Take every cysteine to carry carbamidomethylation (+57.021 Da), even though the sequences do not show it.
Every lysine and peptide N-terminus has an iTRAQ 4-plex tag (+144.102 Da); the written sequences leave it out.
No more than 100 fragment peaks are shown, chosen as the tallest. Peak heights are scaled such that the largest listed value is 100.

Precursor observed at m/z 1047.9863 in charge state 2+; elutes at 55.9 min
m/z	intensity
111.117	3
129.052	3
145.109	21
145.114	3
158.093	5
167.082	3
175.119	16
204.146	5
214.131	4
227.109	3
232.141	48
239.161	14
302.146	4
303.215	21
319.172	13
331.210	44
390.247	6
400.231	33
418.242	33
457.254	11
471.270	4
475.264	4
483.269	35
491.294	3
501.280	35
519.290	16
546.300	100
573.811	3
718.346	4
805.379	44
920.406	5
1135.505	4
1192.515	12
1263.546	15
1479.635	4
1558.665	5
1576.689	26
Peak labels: 145.109 [whole tag], 158.093 [y1-NH3], 175.119 [y1], 204.146 [a1], 232.141 [b1], 302.146 [y3-NH3], 303.215 [a2], 319.172 [y3], 331.210 [b2], 390.247 [a3], 400.231 [b3-H2O], 418.242 [b3], 471.270 [y5-H2O], 491.294 [a4], 501.280 [b4-H2O], 519.290 [b4], 546.300 [y6], 718.346 [y8], 805.379 [y9], 920.406 [y10], 1135.505 [y12], 1192.515 [y13], 1263.546 [y14], 1479.635 [y16], 1558.665 [y17-H2O], 1576.689 [y17]
Leading candidate: SVSTPSEAGSQDSGDGAVGSR, probability 0.99
Mods: only the fixed ones
Mass error: -0.1 ppm
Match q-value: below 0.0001
From protein: Cytoplasmic dynein 1 intermediate chain 2 (Dync1i2, O88487)
Position in protein: 86-106
Protein's organism: Mus musculus
Measured neutral mass: 2093.958 Da

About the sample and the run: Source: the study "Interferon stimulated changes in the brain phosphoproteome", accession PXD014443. The sample originates from Mus musculus. The study asks how type I interferon (IFN-α) changes protein phosphorylation in the brain. Primary mouse microglia and astrocytes were treated with IFN-α for 0, 5, 15 and 30 min, and cerebella of transgenic GIFN39 mice with brain-targeted IFN-α production were compared with wild-type mice. Conditions were multiplexed with isobaric labels, and peptides were split into phospho-enriched and non-phosphorylated populations with HILIC fractionation. The proteins had been digested by trypsin. The spectra were recorded on Q Exactive.